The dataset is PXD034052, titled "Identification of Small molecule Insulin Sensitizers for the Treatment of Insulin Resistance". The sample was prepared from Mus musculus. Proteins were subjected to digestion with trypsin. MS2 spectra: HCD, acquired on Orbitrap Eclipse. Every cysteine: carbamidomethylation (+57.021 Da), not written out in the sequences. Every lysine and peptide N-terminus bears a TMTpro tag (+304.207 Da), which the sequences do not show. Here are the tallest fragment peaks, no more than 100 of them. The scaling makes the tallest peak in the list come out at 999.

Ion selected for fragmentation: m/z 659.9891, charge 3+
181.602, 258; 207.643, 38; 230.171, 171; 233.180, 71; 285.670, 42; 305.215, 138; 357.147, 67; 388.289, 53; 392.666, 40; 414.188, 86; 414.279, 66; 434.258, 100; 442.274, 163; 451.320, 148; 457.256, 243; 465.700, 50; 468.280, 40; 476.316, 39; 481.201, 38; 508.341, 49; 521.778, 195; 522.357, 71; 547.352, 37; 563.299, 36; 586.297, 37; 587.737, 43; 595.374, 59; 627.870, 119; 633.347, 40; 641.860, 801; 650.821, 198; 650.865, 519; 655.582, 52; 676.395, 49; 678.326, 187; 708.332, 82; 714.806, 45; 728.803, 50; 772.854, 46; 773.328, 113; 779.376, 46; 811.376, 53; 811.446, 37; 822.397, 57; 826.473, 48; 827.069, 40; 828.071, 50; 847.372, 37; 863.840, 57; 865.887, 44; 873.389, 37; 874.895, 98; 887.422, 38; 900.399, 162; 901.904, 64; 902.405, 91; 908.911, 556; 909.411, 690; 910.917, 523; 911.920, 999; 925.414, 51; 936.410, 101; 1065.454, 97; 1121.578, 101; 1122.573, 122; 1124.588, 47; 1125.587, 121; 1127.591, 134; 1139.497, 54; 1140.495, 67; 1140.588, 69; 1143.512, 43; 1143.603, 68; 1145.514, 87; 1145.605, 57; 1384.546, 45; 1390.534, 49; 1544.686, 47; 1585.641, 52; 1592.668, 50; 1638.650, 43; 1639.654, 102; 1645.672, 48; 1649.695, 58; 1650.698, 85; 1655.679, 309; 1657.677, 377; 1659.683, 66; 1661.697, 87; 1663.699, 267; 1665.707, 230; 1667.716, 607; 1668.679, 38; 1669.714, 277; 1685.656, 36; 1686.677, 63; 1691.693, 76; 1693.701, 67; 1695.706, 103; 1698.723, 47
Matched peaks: none made
Putative IDs: not identified